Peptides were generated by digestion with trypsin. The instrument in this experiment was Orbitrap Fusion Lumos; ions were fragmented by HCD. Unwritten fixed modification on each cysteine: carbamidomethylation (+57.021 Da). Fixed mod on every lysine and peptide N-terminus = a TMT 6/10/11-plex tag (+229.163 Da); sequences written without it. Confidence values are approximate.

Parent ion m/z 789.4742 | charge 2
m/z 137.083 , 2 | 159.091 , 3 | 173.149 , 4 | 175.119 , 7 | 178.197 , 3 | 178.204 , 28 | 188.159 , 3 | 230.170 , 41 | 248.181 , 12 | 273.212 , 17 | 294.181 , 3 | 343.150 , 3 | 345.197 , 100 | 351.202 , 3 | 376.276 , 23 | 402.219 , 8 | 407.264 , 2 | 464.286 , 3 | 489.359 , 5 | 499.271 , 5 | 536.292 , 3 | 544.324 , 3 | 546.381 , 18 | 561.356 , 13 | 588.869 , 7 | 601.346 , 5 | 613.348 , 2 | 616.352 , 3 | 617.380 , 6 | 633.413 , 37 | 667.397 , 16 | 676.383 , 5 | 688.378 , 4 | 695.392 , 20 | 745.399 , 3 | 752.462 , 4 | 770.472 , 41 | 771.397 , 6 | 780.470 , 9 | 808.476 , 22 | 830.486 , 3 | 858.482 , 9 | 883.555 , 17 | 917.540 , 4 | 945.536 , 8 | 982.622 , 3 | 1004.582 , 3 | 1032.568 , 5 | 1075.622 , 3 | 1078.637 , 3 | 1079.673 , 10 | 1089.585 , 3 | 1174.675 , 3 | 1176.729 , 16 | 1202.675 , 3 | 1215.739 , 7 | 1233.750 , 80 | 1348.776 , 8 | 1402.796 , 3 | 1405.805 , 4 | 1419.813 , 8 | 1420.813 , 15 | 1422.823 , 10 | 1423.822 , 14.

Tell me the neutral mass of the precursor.
1576.934 Da, from (m/z − 1.00728) × 2.

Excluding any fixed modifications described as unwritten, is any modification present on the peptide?
Yes, deamidation on N1.

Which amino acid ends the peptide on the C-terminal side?
It is lysine (K).

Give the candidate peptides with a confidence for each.
N[Deamidated]GPPVIHSGIK
ID confidence: secure, 99%

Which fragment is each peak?
230.17 = whole tag, 294.18 = internal-PPV, 345.20 = b1, 351.20 = internal-GPPV, 376.28 = y1, 402.22 = b2, 407.26 = internal-PPVI, 489.36 = y2, 499.27 = b3, 536.29 = b9-H2O++, 544.32 = internal-PPVIH, 546.38 = y3, 588.87 = y9++, 617.38 = y10++, 633.41 = y4, 667.40 = a5, 695.39 = b5, 752.46 = y5-H2O, 770.47 = y5, 780.47 = parent-H2O++, 808.48 = b6, 883.56 = y6, 917.54 = a7, 945.54 = b7, 982.62 = y7, 1032.57 = b8, 1079.67 = y8, 1089.59 = b9, 1174.68 = a10, 1176.73 = y9, 1202.68 = b10, 1215.74 = y10-H2O, 1233.75 = y10

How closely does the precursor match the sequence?
The deviation from the calculated m/z of 789.4744 is -0.3 ppm.

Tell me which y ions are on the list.
y1, y2, y3, y4, y5, y6, y7, y8, y9 and y10.